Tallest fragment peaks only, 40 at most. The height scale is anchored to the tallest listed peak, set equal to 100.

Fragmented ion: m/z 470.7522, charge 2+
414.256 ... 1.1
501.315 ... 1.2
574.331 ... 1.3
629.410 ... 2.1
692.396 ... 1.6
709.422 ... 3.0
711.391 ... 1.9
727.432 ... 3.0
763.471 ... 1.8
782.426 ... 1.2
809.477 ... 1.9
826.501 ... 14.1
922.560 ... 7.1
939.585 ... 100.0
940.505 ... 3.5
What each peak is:
574.331  y5+
711.391  y6+ +H
782.426  y7+ +A
Candidate peptides:
- SAAHSRQAL (highly likely, 90%)
PTMs: none
Explained intensity: 3%
Cleavages seen: 3 of 8
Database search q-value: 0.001
Protein match: Beta-1,3-N-acetylglucosaminyltransferase lunatic fringe (LFNG, Q8NES3)
Protein positions: 169-177
Species: Homo sapiens

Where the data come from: The sample analysed here came from Homo sapiens. Sample details: material: primary tumor tissue (colon); clinical group: colorectal adenocarcinoma; extract: HLA class I peptides (W6/32 immunoprecipitation). Digestion enzyme: none used. Measurements were performed with Orbitrap Ascend as the instrument.